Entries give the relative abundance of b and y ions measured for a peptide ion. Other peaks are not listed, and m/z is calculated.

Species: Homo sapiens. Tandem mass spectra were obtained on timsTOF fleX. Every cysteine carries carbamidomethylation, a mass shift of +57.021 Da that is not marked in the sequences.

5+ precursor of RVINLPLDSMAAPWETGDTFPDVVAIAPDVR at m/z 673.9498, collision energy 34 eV
242.156 49 b4²⁺
243.637 88 y4²⁺
389.214 20 y3
461.279 23 b8²⁺
483.304 58 b4
486.267 69 y4
504.795 53 b9²⁺
557.304 100 y5
576.325 53 y11²⁺
596.388 94 b5
605.834 44 b11²⁺
641.353 58 b12²⁺
649.859 48 y12²⁺
670.388 58 y6
741.425 51 y7
806.525 30 b7
840.494 47 y8
847.440 76 b15²⁺
921.552 26 b8
939.562 8 y9
1008.584 62 b9
1034.512 34 b19²⁺
1054.589 29 y10
1151.642 51 y11
1210.661 43 b11
1263.620 20 b23²⁺
1281.698 48 b12

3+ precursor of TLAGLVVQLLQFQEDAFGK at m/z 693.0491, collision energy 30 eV
343.198 23 b4
422.240 23 y4
456.282 38 b5
537.267 41 y5
555.350 28 b6
712.364 40 y12²⁺
761.899 100 y13²⁺
782.477 49 b8
794.368 20 y7
895.561 45 b9
932.004 34 y17²⁺
941.436 61 y8
1008.645 32 b10
1069.495 29 y9
1136.704 23 b11

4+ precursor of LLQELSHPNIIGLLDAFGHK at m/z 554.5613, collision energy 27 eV
341.193 42 y3
484.277 15 b4
488.262 31 y4
516.777 72 b9²⁺
535.803 65 y10²⁺
559.299 85 y5
597.361 80 b5
658.372 61 b12²⁺
674.326 58 y6
684.393 19 b6
714.914 88 b13²⁺
787.410 36 y7
866.481 32 y16²⁺
900.494 44 y8
931.002 28 y17²⁺
957.515 100 y9
1032.547 47 b9
1070.599 10 y10
1145.631 55 b10
1315.737 28 b12

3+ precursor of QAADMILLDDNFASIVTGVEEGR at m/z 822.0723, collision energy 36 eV
232.140 23 y2
271.140 3 b3
361.183 13 y3
374.185 15 y7²⁺
386.167 17 b4
423.719 29 y8²⁺
480.261 23 y9²⁺
490.226 55 y4
517.208 20 b5
523.777 17 y10²⁺
559.296 12 y11²⁺
589.294 27 y5
630.292 44 b6
632.830 15 y12²⁺
646.315 98 y6
689.852 6 y13²⁺
743.376 49 b7
747.363 76 y7
747.365 55 y14²⁺
804.879 11 y15²⁺
846.432 100 y8
856.460 41 b8
861.421 10 y16²⁺
917.963 11 y17²⁺
959.516 34 y9
971.487 12 b9
974.505 11 y18²⁺
1046.548 32 y10
1086.514 15 b10
1097.538 4 y20²⁺
1117.585 40 y11
1133.057 7 y21²⁺
1200.557 18 b11
1264.653 8 y12
1347.625 5 b12
1378.696 6 y13
1418.662 1 b13
1505.694 8 b14
1608.750 9 y15